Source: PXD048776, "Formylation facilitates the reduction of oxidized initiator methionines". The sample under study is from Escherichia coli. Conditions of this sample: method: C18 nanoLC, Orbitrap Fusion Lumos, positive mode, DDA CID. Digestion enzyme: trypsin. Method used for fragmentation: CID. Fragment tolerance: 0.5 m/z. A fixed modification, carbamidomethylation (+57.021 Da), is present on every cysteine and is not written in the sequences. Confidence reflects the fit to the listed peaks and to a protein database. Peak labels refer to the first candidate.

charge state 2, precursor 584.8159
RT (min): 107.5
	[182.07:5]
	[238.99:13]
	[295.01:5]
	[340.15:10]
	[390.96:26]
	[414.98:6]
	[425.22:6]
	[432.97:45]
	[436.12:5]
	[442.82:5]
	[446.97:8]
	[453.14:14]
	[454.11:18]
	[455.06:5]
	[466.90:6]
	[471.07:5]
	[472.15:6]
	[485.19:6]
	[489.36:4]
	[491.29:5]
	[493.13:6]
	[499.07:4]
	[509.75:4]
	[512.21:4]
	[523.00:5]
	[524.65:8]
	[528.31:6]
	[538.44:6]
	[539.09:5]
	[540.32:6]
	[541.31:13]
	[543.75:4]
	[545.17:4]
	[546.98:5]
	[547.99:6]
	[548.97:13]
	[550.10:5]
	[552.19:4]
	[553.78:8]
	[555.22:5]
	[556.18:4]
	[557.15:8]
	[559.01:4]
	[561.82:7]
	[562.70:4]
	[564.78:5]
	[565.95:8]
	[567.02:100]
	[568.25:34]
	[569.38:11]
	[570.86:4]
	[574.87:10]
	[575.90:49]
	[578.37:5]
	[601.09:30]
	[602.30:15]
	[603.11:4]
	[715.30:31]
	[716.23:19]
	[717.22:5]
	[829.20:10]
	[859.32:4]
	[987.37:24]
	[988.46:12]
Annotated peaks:
- 182.07: y1
- 454.11: y4
- 601.09: y5
- 829.20: y7
- 340.15: b3
- 453.14: b4
- 715.30: b6
- 859.32: b8
- 987.37: b9
- 425.22: a4
- 575.90: precursor-H2O++
- 455.06: y4 13C
- 988.46: b9 13C
Match: ILILDFGSQY, probability 0.99
Calculated monoisotopic mass: 1167.6176 Da
Backbone bonds with an ion: 6 of 9
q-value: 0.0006
Protein's organism: Escherichia coli
Observed mass: 1167.617 Da